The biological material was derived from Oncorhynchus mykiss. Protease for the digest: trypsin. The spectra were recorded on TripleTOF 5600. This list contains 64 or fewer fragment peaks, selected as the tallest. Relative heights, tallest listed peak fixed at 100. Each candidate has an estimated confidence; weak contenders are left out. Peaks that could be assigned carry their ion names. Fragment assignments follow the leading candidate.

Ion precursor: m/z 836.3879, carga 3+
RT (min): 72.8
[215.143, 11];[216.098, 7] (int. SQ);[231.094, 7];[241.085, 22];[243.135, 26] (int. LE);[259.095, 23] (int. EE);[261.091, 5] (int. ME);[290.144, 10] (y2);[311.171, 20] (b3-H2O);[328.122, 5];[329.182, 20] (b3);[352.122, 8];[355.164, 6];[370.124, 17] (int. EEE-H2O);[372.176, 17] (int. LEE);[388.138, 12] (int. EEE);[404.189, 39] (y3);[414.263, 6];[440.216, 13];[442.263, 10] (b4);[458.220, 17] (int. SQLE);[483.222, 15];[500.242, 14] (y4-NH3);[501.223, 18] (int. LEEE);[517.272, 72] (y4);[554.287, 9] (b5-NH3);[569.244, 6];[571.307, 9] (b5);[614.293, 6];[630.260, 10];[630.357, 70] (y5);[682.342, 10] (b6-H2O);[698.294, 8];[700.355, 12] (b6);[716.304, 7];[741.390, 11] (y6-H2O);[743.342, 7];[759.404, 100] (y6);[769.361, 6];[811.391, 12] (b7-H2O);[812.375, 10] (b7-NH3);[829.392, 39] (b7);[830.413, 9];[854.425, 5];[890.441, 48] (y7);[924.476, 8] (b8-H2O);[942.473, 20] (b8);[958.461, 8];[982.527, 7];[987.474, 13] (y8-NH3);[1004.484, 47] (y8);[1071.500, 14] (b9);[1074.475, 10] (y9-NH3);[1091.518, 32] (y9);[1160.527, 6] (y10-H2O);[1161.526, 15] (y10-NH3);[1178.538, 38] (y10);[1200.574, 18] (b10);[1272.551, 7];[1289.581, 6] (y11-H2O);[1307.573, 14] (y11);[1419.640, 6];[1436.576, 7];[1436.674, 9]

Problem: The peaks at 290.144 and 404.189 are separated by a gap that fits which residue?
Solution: Gap of 114.045 observed, consistent with residue mass 114.043 for asparagine (N).

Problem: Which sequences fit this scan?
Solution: ISQLEEELEEESSNMEILNDR [very strong]